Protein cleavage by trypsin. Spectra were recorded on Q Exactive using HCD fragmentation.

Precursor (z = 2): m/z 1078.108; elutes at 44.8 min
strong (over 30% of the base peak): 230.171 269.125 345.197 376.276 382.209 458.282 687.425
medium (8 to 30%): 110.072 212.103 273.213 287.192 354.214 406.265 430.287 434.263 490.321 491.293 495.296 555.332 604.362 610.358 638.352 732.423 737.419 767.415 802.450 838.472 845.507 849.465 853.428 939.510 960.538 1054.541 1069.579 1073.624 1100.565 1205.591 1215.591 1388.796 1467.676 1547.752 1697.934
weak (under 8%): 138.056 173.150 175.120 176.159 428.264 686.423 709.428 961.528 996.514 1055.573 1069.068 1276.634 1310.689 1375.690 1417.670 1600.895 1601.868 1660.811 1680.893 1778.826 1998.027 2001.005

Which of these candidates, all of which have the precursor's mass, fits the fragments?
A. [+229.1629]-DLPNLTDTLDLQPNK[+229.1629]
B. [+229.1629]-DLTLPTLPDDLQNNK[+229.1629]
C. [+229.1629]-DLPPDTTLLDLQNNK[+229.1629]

Option C: [+229.1629]-DLPPDTTLLDLQNNK[+229.1629]. Ion matches (b and y): 8 for A, 11 for B and 16 for C.

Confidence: firm
Ion assignments: 230.171 is tag ion | 345.197 is b1 | 376.276 is y1 | 430.287 is a2 | 458.282 is b2 | 490.321 is y2 | 555.332 is b3 | 604.362 is y3 | 732.423 is y4 | 767.415 is b5 | 845.507 is y5 | 849.465 is y13++ | 960.538 is y6 | 1069.579 is p-NH3++ | 1073.624 is y7 | 1310.689 is b10 | 1388.796 is y10 | 1600.895 is y12 | 1680.893 is y13-NH3 | 1697.934 is y13